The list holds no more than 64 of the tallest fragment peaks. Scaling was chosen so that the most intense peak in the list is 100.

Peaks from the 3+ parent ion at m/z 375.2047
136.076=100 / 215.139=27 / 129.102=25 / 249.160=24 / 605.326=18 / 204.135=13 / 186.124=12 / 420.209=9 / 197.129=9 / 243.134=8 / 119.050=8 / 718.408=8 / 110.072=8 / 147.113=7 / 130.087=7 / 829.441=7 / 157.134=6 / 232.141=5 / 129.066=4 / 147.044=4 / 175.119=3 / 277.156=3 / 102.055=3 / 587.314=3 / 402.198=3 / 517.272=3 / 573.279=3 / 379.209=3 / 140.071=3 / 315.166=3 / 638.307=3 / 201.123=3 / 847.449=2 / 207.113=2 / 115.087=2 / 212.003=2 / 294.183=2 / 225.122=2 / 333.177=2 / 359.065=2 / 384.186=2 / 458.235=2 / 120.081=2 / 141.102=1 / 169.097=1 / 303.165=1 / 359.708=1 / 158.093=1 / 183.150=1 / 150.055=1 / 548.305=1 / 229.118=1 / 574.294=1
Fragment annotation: 147.113 = y1, 204.135 = y2, 333.177 = y3, 420.209 = y4, 548.305 = y5, 605.326 = y6, 303.165 = y6^2, 718.408 = y7, 359.708 = y7^2, 847.449 = y8, 277.156 = b2, 129.102 = y1-18, 130.087 = y1-17, 186.124 = y2-18, 315.166 = y3-18, 402.198 = y4-18, 587.314 = y6-18, 829.441 = y8-18, 249.160 = a2, 215.139 = int(IE-28), 225.122 = int(IE-18), 243.134 = int(IE), 102.055 = imm(E), 136.076 = imm(Y)
Plausible peptides:
  YIEIGKSEGK - 0.99
Modifications: none | Chemical formula: C50H82N12O17 | Precursor mass error: +0.2 ppm | Share of listed intensity explained: 77% | Bond coverage: 8 of 9 | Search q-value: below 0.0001 | Organism: Bacillus subtilis | Neutral mass: 1122.592 Da

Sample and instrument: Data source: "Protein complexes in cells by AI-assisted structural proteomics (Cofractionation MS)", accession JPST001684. The specimen is from Bacillus subtilis subsp. subtilis str. 168. Proteolysis was carried out with trypsin. Data were collected on Q Exactive.